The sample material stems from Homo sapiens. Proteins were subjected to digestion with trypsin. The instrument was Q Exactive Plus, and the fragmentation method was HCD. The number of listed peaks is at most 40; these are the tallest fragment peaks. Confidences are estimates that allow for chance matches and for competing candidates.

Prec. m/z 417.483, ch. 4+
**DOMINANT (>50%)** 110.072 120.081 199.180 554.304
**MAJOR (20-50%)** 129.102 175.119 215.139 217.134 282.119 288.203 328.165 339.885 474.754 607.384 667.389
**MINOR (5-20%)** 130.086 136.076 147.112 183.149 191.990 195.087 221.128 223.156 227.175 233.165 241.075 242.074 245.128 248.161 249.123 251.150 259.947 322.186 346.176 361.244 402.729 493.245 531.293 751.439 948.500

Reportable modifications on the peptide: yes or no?
Nope.

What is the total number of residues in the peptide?
Peptide length = 14 residues.

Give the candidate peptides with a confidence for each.
LPFTFLSGHIHELR
Posterior probability: 99%
Runners-up: none

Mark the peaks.
F immonium 120.08, y4 554.30, H immonium 110.07, y8(2+) 474.75, y2 288.20, y5 667.39, int. SGH 282.12, int. PF-CO 217.13, y1 175.12, int. PFT-H2O 328.17, a2 183.15, int. HI 251.15, int. PFT 346.18, int. FT-CO 221.13, y8 948.50, int. GH 195.09, y6(2+) 402.73, int. HI-CO 223.16, int. PF 245.13, int. FT 249.12, y9(2+) 531.29, int. PFTF 493.25